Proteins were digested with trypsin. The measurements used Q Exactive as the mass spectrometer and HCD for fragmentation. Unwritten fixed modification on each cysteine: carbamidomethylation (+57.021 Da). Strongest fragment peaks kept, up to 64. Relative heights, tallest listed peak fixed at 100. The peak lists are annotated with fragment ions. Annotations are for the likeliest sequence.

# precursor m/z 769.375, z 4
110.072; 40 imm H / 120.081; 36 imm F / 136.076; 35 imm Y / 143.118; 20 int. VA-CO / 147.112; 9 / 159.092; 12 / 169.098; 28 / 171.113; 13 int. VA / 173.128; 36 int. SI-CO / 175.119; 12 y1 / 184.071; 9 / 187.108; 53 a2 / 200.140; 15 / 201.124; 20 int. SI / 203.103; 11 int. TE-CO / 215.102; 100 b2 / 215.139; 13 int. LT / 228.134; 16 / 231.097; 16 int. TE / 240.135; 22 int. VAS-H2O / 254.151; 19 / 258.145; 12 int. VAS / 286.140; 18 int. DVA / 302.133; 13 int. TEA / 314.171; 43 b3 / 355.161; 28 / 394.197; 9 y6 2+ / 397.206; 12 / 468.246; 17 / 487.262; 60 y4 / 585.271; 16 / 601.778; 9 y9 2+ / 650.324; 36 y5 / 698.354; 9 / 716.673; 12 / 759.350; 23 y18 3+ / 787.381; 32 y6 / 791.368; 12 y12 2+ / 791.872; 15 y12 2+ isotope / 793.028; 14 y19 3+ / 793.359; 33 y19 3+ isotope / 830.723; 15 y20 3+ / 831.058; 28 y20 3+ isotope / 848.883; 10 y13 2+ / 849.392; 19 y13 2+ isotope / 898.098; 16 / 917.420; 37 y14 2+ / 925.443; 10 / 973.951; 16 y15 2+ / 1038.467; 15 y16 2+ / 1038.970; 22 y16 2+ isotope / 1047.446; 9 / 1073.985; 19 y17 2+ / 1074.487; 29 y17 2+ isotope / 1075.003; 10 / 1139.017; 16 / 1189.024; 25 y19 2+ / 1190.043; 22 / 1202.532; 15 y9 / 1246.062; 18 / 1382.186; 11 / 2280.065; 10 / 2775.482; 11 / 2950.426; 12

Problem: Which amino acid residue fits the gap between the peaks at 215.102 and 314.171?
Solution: The residue mass of valine (V) is 99.068, which matches the gap of 99.069.

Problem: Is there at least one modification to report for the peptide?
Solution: Modifications to report: none.

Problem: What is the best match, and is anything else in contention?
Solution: VDVASILTEAEIHDIHEFMHHYPQSR (99%)

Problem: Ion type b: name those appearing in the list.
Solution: b2 and b3.

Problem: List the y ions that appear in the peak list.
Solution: y1, y4, y5, y6, y9, y12, y13, y14, y15, y16, y17, y18, y19 and y20.

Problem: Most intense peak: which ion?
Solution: The peak at m/z 215.102 belongs to b2, i.e. the first 2 residues (VD), charge 1+.